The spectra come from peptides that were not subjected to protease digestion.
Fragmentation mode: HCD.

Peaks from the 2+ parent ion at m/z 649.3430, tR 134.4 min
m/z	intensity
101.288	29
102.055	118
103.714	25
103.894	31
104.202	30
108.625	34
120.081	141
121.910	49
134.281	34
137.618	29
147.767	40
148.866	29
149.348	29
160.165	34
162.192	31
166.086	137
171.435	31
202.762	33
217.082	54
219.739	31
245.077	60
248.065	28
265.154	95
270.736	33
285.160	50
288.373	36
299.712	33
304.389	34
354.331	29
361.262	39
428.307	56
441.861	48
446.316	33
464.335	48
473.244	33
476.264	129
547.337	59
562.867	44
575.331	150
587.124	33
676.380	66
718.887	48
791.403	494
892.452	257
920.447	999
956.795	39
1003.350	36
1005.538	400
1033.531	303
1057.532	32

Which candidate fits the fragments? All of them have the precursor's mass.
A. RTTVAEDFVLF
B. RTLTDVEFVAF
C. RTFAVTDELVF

Option C. Per candidate, the matched b and y ions number 3 for A, 1 for B and 8 for C.

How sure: confident
Interpreted peaks:
immonium E	102.055
immonium F	120.081
y1	166.086
internal TD	217.082
internal DE	245.077
y2	265.154
b4	476.264
a5	547.337
b5	575.331
b6	676.380
b7	791.403
a8	892.452
b8	920.447
a9	1005.538
b9	1033.531